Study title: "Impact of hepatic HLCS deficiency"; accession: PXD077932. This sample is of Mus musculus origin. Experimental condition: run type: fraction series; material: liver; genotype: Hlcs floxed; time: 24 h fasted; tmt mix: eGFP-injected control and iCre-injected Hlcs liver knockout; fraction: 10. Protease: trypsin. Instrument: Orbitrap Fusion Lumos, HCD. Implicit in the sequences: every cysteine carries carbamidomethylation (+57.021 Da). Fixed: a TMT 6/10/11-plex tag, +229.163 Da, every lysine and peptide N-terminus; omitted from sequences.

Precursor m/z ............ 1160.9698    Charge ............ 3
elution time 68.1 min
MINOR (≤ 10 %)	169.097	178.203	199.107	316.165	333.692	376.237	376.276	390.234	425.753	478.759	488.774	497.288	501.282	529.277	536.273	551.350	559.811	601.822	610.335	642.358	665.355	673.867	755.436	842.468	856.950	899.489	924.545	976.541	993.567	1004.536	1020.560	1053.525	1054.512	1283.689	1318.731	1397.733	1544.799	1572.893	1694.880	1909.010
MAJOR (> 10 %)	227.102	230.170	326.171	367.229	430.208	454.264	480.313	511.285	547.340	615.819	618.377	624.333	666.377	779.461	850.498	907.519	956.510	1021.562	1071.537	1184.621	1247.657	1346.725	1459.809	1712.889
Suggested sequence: HIADLAGNPEVILPVPAFNVIN(+0.98)GGSHAGNK
Probability: 99%
Calculated mass: 3479.8931 Da
Bond coverage: 26 of 29
Precursor neutral mass: 3479.888 Da
Fragment ions:
| m/z | ion |
|---|---|
| 169.097 | internal PA |
| 199.107 | internal PE-CO |
| 227.102 | internal PE |
| 230.170 | intact tag |
| 316.165 | internal PAF |
| 326.171 | internal PEV |
| 333.692 | b4++ |
| 367.229 | b1 |
| 376.276 | y1 |
| 390.234 | b5++ |
| 425.753 | b6++ |
| 430.208 | internal PAFN |
| 454.264 | b7++ |
| 478.759 | y8++ |
| 480.313 | b2 |
| 511.285 | b8++ |
| 529.277 | internal PAFNV |
| 536.273 | y9++ |
| 547.340 | y3 |
| 551.350 | b3 |
| 559.811 | b9++ |
| 615.819 | b10-NH3++ |
| 618.377 | y4 |
| 624.333 | b10++ |
| 642.358 | internal PAFNVI |
| 665.355 | b11-NH3++ |
| 666.377 | b4 |
| 673.867 | b11++ |
| 755.436 | y5 |
| 779.461 | b5 |
| 842.468 | y6 |
| 850.498 | b6 |
| 856.950 | y15++ |
| 899.489 | y7 |
| 907.519 | b7 |
| 956.510 | y8 |
| 993.567 | a8 |
| 1004.536 | b8-NH3 |
| 1021.562 | b8 |
| 1053.525 | y9-H2O |
| 1054.512 | y9-NH3 |
| 1071.537 | y9 |
| 1184.621 | y10 |
| 1247.657 | b10 |
| 1283.689 | y11 |
| 1318.731 | a11 |
| 1346.725 | b11 |
| 1397.733 | y12 |
| 1459.809 | b12 |
| 1544.799 | y13 |
| 1572.893 | b13 |
| 1694.880 | y15-H2O |
| 1712.889 | y15 |
| 1909.010 | y17 |